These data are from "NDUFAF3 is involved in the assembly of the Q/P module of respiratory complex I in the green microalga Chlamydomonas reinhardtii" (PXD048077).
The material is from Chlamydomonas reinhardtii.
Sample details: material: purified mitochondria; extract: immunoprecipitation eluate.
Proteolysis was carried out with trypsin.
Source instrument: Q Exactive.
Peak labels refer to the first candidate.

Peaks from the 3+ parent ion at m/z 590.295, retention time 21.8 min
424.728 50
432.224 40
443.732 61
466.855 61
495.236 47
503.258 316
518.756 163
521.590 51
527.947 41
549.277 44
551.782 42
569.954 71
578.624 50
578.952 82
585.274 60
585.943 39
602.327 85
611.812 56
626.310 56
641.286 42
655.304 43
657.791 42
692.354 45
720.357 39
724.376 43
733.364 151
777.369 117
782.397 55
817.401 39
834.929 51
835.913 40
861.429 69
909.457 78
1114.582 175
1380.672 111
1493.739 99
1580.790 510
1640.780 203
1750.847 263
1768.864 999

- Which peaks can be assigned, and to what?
  432.224: y3; 503.258: y4; 518.756: b10++; 549.277: y10-NH3++; 602.327: y5; 626.310: y11++; 655.304: b6; 733.364: y6; 782.397: y14-NH3++; 861.429: y7; 1114.582: y10; 1380.672: y12; 1493.739: y13; 1580.790: y14; 1768.864: precursor

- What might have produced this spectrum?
  * TSSLEHPGVQMVAQER [99%]

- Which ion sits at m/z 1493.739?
  m/z 1493.739, ion y13, the last 13 residues (LEHPGVQMVAQER), charge 1+.

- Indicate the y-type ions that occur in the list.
  y3, y4, y5, y6, y7, y10, y11, y12, y13 and y14.